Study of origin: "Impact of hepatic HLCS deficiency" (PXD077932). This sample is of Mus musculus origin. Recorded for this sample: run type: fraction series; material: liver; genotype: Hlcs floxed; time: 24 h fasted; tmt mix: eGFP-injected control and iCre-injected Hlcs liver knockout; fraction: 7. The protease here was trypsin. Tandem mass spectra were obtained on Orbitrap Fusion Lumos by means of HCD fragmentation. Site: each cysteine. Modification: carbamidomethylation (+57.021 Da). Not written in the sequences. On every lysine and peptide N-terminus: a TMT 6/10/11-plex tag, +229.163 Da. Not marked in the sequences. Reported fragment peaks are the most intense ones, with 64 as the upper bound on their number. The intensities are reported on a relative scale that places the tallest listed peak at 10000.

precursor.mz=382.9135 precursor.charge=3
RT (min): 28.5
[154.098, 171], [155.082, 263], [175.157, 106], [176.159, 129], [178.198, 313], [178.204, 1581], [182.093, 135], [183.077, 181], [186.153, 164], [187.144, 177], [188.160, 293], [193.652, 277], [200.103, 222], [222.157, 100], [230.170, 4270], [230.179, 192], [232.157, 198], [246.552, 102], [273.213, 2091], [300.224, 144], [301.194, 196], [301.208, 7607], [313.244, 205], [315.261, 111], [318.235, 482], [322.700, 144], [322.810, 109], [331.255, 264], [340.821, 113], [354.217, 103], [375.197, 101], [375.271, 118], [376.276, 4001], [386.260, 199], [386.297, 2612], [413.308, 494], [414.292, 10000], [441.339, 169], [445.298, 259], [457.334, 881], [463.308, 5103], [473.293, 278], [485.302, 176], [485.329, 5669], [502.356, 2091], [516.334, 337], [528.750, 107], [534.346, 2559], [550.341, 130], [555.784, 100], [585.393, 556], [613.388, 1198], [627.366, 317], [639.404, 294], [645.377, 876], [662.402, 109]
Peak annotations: internal AQ (200.103), cleaved tag (230.170), y2 2+ (232.157), a1 (273.213), b1 (301.208), y4-H2O 2+ (322.700), y1 (376.276), a2 (386.297), b2 (414.292), y2-H2O (445.298), a3 (457.334), y2 (463.308), b3 (485.329), y3-H2O (516.334), y3 (534.346), a4 (585.393), b4 (613.388), y4-NH3 (645.377), y4 (662.402)
Proposed sequence: AIAQASK (near certain)
Modified residues: only the fixed ones
Chemical formula: C45[13C]8H93N11[15N]2O14
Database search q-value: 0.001
Protein's organism: Mus musculus